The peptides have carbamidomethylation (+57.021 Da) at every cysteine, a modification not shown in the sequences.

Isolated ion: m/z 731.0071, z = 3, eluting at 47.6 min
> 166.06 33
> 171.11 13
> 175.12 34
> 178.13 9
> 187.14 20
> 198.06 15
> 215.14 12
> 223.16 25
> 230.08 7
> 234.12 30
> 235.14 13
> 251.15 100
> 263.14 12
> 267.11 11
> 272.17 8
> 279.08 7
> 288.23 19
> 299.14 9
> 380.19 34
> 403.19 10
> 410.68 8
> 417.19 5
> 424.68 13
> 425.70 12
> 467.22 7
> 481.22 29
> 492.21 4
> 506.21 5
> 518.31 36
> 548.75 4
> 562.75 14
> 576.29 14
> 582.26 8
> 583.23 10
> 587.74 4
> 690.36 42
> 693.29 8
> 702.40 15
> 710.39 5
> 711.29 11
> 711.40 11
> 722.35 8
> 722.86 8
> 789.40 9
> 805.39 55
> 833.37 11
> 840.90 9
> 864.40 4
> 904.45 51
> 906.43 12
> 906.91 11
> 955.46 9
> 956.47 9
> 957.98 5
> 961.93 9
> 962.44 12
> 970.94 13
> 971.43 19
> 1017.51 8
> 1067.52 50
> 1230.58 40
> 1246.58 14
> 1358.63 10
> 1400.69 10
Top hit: LHEMAGGHQYYVDGDIMVR, very strong, 99%
Modified residues: none
Error: +0.4 ppm
Share of listed intensity explained: 60%
Backbone bonds with an ion: 11 of 18
From protein: Uncharacterized protein (MXAN_1365, Q1DCK1)
Location: 842-860
Species: Myxococcus xanthus
Precursor neutral mass: 2189.999 Da
Annotation:
  175.12 y1
  518.31 y4
  690.36 y6
  805.39 y7
  403.19 y7^2
  904.45 y8
  1067.52 y9
  1230.58 y10
  1358.63 y11
  840.90 y15^2
  970.94 y17^2
  251.15 b2
  380.19 b3
  833.37 b8
  417.19 b8^2
  481.22 b9^2
  562.75 b10^2
  961.93 y17-18^2
  223.16 a2
  235.14 int. YV-28
  263.14 int. YV
  267.11 int. HE
  962.44 y17-18^2 isotope
  971.43 y17^2 isotope

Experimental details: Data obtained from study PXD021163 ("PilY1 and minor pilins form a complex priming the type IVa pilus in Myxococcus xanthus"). Sample source (organism): Myxococcus xanthus DK 1622. The sample: strain: DK1622 derivative. The peptides come from proteins digested with trypsin. Instrument for these spectra: Q Exactive.